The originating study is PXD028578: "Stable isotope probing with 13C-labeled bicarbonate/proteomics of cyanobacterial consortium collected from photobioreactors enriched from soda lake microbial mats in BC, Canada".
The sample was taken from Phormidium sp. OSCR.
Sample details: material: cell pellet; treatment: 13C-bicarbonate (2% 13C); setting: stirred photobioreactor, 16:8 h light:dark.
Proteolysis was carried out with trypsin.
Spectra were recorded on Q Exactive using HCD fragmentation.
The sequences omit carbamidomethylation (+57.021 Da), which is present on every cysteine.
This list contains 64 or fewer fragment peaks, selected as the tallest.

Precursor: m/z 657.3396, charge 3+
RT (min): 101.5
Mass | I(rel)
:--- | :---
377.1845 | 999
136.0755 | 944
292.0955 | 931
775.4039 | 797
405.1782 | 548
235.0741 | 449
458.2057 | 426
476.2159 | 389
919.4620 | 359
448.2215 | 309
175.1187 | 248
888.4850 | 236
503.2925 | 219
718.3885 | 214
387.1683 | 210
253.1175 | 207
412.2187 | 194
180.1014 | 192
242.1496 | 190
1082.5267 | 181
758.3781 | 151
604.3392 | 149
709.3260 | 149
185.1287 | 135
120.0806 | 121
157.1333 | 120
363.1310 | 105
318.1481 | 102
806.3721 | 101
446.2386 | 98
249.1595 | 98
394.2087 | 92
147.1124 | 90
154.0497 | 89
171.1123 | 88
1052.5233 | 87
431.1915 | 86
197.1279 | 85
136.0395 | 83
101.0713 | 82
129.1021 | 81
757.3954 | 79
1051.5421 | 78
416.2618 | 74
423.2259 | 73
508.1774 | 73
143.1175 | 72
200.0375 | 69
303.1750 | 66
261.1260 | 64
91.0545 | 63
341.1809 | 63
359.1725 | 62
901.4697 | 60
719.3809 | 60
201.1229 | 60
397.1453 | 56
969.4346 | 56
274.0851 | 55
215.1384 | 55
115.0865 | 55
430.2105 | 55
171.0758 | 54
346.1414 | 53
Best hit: IAQGSHDPLYLGNTSIQR
Chance of being right: 99%
Formula: C85H136N26O28; Monoisotopic mass: 1969.0017 Da; Mass error: -2.4 ppm; Cleavages seen: 13 of 17; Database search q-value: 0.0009; Observed mass: 1968.997 Da
Ions assigned: {"Q immonium": 101.0713, "Y immonium": 136.0755, "a2": 157.1333, "y1": 175.1187, "b2": 185.1287, "y2": 303.1750, "internal-GSHD": 397.1453, "y3": 416.2618, "internal-YLGN": 448.2215, "y4": 503.2925, "y5": 604.3392, "b7": 709.3260, "y6": 718.3885, "y13^2": 757.3954, "y7-NH3": 758.3781, "y7": 775.4039, "b8": 806.3721, "y8": 888.4850, "b9": 919.4620, "y9": 1051.5421, "b10": 1082.5267}